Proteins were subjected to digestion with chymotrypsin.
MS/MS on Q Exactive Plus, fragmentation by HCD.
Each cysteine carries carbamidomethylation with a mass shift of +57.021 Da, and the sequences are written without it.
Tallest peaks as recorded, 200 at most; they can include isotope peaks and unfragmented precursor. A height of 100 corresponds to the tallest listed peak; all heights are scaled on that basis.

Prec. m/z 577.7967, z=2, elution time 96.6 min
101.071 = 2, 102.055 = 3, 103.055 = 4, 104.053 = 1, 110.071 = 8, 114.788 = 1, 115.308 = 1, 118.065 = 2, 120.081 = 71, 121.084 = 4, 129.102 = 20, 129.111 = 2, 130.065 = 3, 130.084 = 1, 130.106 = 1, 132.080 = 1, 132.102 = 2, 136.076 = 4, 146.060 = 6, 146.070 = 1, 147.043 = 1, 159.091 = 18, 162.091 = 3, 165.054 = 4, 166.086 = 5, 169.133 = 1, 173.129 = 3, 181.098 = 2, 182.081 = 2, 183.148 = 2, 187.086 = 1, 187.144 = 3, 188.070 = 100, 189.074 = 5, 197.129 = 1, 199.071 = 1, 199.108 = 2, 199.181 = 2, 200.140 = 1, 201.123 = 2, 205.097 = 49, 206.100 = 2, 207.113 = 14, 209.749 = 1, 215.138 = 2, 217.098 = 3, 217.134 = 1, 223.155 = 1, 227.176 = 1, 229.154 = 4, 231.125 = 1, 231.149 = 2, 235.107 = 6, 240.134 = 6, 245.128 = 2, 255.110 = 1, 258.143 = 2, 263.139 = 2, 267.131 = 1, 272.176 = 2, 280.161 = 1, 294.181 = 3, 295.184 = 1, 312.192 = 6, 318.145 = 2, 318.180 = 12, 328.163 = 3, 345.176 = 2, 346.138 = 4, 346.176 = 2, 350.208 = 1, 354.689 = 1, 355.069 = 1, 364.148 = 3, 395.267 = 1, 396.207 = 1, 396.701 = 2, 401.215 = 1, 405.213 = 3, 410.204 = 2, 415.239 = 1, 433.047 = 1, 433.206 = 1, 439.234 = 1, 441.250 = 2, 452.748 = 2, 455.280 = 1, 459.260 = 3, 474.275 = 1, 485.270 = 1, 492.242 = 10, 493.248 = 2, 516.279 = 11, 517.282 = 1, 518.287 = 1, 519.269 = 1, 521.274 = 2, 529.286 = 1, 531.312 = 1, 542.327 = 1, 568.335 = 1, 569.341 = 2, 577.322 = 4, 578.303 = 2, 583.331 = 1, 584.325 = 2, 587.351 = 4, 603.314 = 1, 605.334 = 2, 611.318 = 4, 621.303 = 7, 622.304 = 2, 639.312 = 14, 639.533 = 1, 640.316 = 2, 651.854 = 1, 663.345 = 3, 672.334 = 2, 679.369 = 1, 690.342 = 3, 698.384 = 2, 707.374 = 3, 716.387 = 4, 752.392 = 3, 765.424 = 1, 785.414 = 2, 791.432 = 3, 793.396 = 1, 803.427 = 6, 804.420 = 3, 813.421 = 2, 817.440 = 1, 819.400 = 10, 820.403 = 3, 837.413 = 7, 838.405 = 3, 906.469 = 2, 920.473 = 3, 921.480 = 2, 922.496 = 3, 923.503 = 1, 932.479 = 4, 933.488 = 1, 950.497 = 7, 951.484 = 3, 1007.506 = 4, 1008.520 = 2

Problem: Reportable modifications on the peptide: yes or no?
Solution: None.

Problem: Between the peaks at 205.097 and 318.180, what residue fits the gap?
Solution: gap=113.083; residue=leucine or isoleucine (L/I); residue mass=113.084

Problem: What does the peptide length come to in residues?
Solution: Residue count: 9.

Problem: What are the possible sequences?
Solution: FSEKFPTLW, near certain, 99%

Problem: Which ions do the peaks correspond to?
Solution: E immonium = 102.055; F immonium = 120.081; F immonium+i = 121.084; W immonium = 159.091; internal-PT-H2O = 181.098; y1-H2O = 187.086; internal-TL-CO = 187.144; internal-TL-H2O = 197.129; internal-PT = 199.108; y1 = 205.097; y1+i = 206.100; a2 = 207.113; internal-TL = 215.138; b2-H2O = 217.098; internal-FP-CO = 217.134; b2 = 235.107; internal-EK-H2O = 240.134; internal-FP = 245.128; internal-EK = 258.143; internal-PTL-H2O = 294.181; internal-PTL-H2O+i = 295.184; internal-PTL = 312.192; y2 = 318.180; internal-FPT-H2O = 328.163; internal-SEK = 345.176; b3-H2O = 346.138; internal-FPT = 346.176; b3 = 364.148; y3-H2O = 401.215; internal-EKF = 405.213; b7-H2O²⁺ = 410.204; internal-FPTL = 459.260; b4 = 492.242; b4+i = 493.248; y4 = 516.279; y4+i = 517.282; a5 = 611.318; b5-H2O = 621.303; b5-H2O+i = 622.304; b5 = 639.312; b5+i = 640.316; y5 = 663.345; y6 = 791.432; b7-H2O = 819.400; b7-H2O+i = 820.403; b7 = 837.413; y7 = 920.473; y7+i = 921.480; a8 = 922.496; a8+i = 923.503; b8-H2O = 932.479; b8-H2O+i = 933.488; b8 = 950.497; y8 = 1007.506

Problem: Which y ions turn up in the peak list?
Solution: y1, y2, y4, y5, y6, y7 and y8.